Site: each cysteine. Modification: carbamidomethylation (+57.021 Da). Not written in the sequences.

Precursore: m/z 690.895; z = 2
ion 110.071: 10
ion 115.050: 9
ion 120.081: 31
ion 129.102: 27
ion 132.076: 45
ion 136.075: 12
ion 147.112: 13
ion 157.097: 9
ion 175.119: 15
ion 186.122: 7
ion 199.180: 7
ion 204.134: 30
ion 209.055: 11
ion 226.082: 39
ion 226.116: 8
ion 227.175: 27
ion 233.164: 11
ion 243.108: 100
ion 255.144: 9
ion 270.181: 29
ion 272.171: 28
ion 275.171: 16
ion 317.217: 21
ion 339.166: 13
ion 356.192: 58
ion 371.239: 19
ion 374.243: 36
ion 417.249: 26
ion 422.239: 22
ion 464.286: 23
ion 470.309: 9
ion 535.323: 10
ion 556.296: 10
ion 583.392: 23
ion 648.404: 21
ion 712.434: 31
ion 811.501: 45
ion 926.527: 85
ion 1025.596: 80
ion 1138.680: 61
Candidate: NQLVDVELVVPR [high, 99%]
PTMs: none
Theoretical neutral mass: 1379.7773 Da
Share of listed intensity explained: 57%
Backbone bonds with an ion: 10 of 11
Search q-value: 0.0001
Neutral mass: 1379.775 Da
Fragment assignments:
175.12 → y_1
272.17 → y_2
371.24 → y_3
470.31 → y_4
583.39 → y_5
712.43 → y_6
811.50 → y_7
926.53 → y_8
1025.60 → y_9
1138.68 → y_10
243.11 → b_2
356.19 → b_3
255.14 → y_2-NH3
226.08 → b_2-NH3
339.17 → b_3-NH3

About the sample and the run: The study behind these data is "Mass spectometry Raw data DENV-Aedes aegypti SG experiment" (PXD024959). The study's record names Aedes aegypti and Dengue virus. Protease for the digest: trypsin.